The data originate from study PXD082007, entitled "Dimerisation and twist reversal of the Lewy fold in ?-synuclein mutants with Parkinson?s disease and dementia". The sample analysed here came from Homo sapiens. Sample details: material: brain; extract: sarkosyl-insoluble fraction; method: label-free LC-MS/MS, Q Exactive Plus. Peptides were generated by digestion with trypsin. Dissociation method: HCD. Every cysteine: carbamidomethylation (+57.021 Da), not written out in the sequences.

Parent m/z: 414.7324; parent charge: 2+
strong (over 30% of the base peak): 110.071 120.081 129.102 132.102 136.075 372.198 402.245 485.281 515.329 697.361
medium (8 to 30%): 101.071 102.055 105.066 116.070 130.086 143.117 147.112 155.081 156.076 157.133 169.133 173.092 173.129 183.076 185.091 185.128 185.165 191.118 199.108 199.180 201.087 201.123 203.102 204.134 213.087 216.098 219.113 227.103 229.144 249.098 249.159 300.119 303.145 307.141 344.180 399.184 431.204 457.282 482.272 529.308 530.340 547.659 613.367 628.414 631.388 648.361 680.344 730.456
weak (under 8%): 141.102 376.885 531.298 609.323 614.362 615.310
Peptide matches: {"SQRLPDL": 0.75, "something else": 0.25}
Measured neutral mass: 827.450 Da
Annotated peaks: {"101.07": "imm(Q)", "132.10": "y1", "216.10": "b2", "344.18": "y3", "372.20": "b3", "485.28": "b4", "613.37": "y5", "697.36": "b6"}